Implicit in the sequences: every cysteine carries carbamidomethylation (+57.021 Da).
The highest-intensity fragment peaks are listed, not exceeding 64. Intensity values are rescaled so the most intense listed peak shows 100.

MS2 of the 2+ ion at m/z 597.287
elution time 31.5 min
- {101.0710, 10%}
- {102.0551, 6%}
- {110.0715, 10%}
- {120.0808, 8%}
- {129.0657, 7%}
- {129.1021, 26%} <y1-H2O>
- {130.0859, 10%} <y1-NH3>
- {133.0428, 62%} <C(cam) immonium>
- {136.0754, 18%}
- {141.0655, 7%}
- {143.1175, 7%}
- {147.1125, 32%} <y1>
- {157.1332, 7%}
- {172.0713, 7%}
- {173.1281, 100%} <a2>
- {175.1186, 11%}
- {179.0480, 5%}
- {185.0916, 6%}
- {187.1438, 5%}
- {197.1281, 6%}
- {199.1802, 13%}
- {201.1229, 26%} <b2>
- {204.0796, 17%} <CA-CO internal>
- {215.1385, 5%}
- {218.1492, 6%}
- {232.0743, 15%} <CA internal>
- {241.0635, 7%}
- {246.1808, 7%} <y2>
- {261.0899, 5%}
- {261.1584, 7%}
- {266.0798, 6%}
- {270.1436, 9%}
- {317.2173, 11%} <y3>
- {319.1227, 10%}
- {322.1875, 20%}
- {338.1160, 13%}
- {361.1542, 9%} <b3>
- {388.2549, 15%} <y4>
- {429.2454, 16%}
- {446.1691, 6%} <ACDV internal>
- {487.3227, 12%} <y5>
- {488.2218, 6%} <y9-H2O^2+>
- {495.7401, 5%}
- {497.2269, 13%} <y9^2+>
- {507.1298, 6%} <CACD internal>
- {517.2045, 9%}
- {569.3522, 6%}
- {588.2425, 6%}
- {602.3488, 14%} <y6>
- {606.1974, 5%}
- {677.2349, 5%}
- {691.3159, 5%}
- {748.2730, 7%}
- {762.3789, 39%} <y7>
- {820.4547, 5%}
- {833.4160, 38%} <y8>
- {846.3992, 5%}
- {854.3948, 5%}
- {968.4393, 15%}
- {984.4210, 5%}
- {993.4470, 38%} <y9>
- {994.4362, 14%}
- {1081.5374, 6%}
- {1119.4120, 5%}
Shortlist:
* SLCACDVAAVK [confident]
PTMs: only the fixed ones; Formula: C48H84N14O17S2; Calculated mass: 1192.5580 Da; Explained intensity: 60%; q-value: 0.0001

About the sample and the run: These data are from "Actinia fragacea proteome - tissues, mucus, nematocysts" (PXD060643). The sample under study is from Actinia fragacea. Sample details: material: nematocysts; extract: SDT buffer protein extract, trypsin digest. Digestion enzyme: trypsin. The spectra were recorded on Q Exactive HF.